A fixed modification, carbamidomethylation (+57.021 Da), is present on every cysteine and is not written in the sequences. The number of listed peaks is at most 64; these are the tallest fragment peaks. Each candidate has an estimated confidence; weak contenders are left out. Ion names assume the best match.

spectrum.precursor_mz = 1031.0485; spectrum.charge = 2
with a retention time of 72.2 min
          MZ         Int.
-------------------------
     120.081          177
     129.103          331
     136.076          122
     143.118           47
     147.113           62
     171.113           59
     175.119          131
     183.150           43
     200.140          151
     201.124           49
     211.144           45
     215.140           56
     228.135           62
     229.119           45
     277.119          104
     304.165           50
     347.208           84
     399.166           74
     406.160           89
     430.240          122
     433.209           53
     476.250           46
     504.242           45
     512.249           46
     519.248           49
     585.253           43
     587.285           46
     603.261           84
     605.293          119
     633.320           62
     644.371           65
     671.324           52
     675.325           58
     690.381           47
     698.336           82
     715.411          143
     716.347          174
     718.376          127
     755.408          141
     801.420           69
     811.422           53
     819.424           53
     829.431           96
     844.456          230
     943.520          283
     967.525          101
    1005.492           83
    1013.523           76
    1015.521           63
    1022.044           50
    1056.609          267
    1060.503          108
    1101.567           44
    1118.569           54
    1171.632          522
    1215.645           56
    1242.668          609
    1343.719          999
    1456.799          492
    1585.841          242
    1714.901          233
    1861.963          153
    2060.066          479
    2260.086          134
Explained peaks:
mz,ion
120.081,imm. F
143.118,internal LG-CO
171.113,internal LG
175.119,y1+
200.140,b2+
201.124,internal DL-CO
215.140,internal LT
229.119,internal DL
277.119,internal FE
347.208,b3+
406.160,internal FEE
430.240,y4+
476.250,b4+
519.248,internal FEEL
587.285,b5-H2O+
605.293,b5+
644.371,y6+
690.381,a6+
715.411,y7+
718.376,b6+
801.420,b7-H2O+
819.424,b7+
844.456,y8+
943.520,y9+
1005.492,b9+
1022.044,precursor-H2O++
1056.609,y10+
1118.569,b10+
1171.632,y11+
1242.668,y12+
1343.719,y13+
1456.799,y14+
1585.841,y15+
1714.901,y16+
1861.963,y17+
Candidate: AKFEELTADLVEATLGPTR
Confidence: firm
Alternatives: n/a
Calculated mass: 2060.0790 Da
Precursor error: +1.7 ppm
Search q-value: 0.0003
Measured neutral mass: 2060.082 Da
Order not fixed by the main ion series: A1-K2, T14-L15, G16-T18

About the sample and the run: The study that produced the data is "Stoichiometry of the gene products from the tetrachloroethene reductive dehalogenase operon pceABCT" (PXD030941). Enzyme: trypsin. For these measurements the instrument was Orbitrap Exploris 480.